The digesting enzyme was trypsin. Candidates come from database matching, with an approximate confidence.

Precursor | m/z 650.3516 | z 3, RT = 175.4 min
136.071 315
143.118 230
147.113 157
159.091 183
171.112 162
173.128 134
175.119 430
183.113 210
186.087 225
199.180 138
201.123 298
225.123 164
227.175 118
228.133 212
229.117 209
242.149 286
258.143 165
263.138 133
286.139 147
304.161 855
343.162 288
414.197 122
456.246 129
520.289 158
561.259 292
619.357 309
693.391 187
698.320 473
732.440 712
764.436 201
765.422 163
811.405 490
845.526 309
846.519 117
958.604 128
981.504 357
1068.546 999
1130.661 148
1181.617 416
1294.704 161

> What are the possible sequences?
{"LQANLDLLSGILHAADER": 0.99}

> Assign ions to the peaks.
GI-CO internal: 143.12
GI internal: 171.11
LS-CO internal: 173.13
y1: 175.12
LS-H2O internal: 183.11
AN internal: 186.09
LL-CO internal: 199.18
LS internal: 201.12
b2-NH3: 225.12
LL internal: 227.18
NL internal: 228.13
LD internal: 229.12
b2: 242.15
LSG internal: 258.14
y2: 304.16
NLD internal: 343.16
ANLD internal: 414.20
NLDL internal: 456.25
y5: 561.26
y6: 698.32
y7: 811.41
y9: 981.50
y10: 1068.55
y11: 1181.62
y12: 1294.70

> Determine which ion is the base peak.
mz=1068.546; ion=y10; description=the last 10 residues (SGILHAADER), charge 1+

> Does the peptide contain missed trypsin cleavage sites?
Count: 0.

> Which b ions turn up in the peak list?
b2.